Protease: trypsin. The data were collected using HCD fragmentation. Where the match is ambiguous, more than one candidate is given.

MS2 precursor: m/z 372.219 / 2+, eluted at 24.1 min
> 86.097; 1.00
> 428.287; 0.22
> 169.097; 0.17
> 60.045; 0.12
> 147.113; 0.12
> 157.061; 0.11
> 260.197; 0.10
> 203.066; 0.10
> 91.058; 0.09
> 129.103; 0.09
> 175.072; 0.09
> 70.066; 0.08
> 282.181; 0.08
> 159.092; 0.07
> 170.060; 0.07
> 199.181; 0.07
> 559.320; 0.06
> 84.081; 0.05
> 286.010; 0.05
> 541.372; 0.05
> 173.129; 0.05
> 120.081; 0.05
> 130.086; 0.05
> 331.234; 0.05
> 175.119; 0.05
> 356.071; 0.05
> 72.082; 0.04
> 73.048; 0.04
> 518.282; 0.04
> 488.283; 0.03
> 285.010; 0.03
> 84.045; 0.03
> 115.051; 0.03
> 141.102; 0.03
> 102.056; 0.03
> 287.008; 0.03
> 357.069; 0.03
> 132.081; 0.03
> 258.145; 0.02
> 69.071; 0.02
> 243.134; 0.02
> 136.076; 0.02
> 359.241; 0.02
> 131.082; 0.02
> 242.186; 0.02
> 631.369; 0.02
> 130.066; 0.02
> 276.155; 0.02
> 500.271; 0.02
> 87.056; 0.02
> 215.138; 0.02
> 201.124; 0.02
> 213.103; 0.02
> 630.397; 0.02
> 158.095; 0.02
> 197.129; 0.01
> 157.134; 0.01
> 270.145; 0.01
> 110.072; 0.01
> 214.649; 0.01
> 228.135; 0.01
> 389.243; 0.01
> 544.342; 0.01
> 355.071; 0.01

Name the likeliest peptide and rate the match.
SDIPALK (prob. 0.98)

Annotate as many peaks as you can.
  147.113 y1
  260.197 y2
  331.234 y3
  428.287 y4
  214.649 y4++
  541.372 y5
  203.066 b2
  129.103 y1-H2O
  130.086 y1-NH3
  242.186 y2-H2O
  60.045 a1
  175.072 a2
  141.102 int(PA-CO)
  169.097 int(PA)
  282.181 int(IPA)
  70.066 imm P
  84.081 imm K-NH3
  86.097 imm L/I

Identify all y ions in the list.
y1, y2, y3, y4 and y5.

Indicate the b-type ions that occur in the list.
b2.